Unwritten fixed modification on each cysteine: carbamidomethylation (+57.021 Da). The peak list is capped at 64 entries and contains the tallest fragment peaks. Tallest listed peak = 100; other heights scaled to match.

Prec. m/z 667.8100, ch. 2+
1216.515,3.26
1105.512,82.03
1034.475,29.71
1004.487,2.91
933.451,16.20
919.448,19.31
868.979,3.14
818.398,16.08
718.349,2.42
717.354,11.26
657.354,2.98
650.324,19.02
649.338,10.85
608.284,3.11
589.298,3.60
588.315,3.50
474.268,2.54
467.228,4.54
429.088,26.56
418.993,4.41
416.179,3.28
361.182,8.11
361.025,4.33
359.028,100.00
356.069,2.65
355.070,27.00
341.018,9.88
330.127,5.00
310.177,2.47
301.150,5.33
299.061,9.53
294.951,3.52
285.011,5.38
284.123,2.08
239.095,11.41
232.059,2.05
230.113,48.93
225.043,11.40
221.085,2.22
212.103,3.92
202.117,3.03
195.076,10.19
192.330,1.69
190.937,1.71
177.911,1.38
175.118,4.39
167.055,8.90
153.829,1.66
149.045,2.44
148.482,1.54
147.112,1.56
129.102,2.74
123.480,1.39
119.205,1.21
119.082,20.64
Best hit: TQADTTQN[Deamidated]LGER (possible); TQADTTQ[Deamidated]NLGER (unlikely)
Protein: Tektin-3 (TEKT3, Q9BXF9) | Position in protein: 138-149 | Precursor neutral mass: 1333.605 Da
What each peak is, taking the likeliest candidate: 175.118 y(1), 202.117 a(2), 212.103 b(2)-H2O, 230.113 b(2), 284.123 b(3)-NH3, 301.150 b(3), 361.182 y(3), 416.179 b(4), 474.268 y(4), 589.298 y(5), 608.284 y(11)-H2O^2, 717.354 y(6), 818.398 y(7), 919.448 y(8), 1034.475 y(9), 1105.512 y(10)

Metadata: Sampled organism(s): Homo sapiens. Proteolysis: trypsin. Dissociation method: HCD.